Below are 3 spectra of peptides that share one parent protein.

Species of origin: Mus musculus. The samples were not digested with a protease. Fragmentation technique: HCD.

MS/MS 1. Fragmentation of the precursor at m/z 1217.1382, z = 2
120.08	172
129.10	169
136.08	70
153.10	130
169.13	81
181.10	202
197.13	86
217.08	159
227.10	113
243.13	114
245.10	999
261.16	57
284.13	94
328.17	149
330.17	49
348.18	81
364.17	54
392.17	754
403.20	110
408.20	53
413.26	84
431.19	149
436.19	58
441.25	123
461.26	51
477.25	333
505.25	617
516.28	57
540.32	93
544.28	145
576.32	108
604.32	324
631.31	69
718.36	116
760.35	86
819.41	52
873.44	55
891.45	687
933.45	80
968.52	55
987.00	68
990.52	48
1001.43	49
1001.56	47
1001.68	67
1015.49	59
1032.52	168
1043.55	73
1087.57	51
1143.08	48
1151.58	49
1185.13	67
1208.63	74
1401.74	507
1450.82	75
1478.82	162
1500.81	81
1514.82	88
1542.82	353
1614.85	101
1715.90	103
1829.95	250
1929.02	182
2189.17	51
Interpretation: PM[+15.9949]FIVNTNVPRASVPEGFLSEL
Certainty: confident
Annotation: y3 = 348.18, y4 = 461.26, y8 = 891.45, y9 = 990.52, y13 = 1401.74, y14 = 1500.81, y15 = 1614.85, y16 = 1715.90, y17 = 1829.95, y18 = 1929.02, y20 = 2189.17, b2 = 245.10, b3 = 392.17, b4 = 505.25, b5 = 604.32, b6 = 718.36, b7 = 819.41, b8 = 933.45, b9 = 1032.52, b14 = 1542.82, b18 2+ = 987.00, b19 2+ = 1043.55, b21 2+ = 1151.58, y2-H2O = 243.13, y3-H2O = 330.17, y8-H2O = 873.44, b2-CH4SO = 181.10, b3-CH4SO = 328.17, b4-CH4SO = 441.25, b5-CH4SO = 540.32, b9-CH4SO = 968.52, b9-NH3 = 1015.49, b14-CH4SO = 1478.82, b21-NH3 2+ = 1143.08, a3 = 364.17, a4 = 477.25, a5 = 576.32, a14 = 1514.82, prec-CH4SO 2+ = 1185.13, prec-NH3 2+ = 1208.63, int VP-CO = 169.13, int VP = 197.13, int SE = 217.08, int PE = 227.10, int FI = 261.16, int PEG = 284.13, int M[+15.9949]FI = 408.20, int PEGF = 431.19, int PEGFL = 544.28, int PEGFLS = 631.31, F immonium = 120.08

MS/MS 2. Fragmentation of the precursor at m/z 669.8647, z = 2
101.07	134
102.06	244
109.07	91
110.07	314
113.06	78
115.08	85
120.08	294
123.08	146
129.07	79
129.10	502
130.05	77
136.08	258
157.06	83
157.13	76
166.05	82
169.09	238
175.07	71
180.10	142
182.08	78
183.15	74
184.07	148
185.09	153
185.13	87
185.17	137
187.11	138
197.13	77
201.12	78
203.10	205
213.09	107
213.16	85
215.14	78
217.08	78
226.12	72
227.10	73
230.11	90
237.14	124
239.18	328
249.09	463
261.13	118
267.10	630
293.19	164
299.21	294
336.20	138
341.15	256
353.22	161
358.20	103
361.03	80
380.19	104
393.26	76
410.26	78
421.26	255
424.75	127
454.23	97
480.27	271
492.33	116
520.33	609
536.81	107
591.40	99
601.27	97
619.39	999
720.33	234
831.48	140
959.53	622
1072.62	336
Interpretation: IAVHVVPDQLM[+15.9949]T
Certainty: confident
Annotation: y2 = 267.10, y3 = 380.19, y6 = 720.33, b2 = 185.13, b4 = 421.26, b5 = 520.33, b6 = 619.39, b8 = 831.48, b9 = 959.53, b9 2+ = 480.27, b10 = 1072.62, b10 2+ = 536.81, y1-H2O = 102.06, y2-CH4SO = 203.10, y2-H2O = 249.09, a2 = 157.13, a4 = 393.26, a5 = 492.33, a6 = 591.40, int PD-CO = 185.09, int VP = 197.13, int PD = 213.09, int VH = 237.14, int LM[+15.9949] = 261.13, int VHV = 336.20, int PDQ = 341.15, int PDQL = 454.23, int PDQLM[+15.9949] = 601.27, Q immonium = 101.07, H immonium = 110.07

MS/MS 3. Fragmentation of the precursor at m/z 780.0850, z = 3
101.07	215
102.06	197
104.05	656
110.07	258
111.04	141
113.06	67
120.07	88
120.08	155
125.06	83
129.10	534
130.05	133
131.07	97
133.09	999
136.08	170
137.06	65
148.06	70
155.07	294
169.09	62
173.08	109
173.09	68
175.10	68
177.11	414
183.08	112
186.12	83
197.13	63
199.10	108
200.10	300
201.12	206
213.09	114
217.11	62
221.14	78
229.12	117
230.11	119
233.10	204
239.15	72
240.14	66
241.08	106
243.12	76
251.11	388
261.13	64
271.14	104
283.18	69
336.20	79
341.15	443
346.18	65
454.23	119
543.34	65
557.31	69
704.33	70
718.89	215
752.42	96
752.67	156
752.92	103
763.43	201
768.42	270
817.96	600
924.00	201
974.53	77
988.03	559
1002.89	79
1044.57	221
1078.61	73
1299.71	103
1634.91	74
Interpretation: AQATGKPAQYIAVHVVPDQLMT
Certainty: confident
Annotation: y1 = 120.07, y2 = 251.11, y6 = 704.33, b2 = 200.10, b3 = 271.14, b6 = 557.31, b13 = 1299.71, b14 2+ = 718.89, b15 2+ = 768.42, b16 = 1634.91, b16 2+ = 817.96, b18 2+ = 924.00, b19 2+ = 988.03, b20 2+ = 1044.57, y1-H2O = 102.06, y2-H2O = 233.10, y3-H2O = 346.18, b2-NH3 = 183.08, int AT = 173.09, int GK = 186.12, int VP = 197.13, int PD = 213.09, int ATG = 230.11, int GKP = 283.18, int VHV = 336.20, int PDQ = 341.15, int PDQL = 454.23, Q immonium = 101.07, M immonium = 104.05, H immonium = 110.07, Y immonium = 136.08

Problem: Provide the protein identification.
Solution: Macrophage migration inhibitory factor (Mif, P34884).

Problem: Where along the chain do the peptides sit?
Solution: PMFIVNTNVPRASVPEGFLSEL (2-23), AQATGKPAQYIAVHVVPDQLMT (28-49), IAVHVVPDQLMT (38-49).

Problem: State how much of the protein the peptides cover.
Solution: They cover 44 of 115 residues (38%).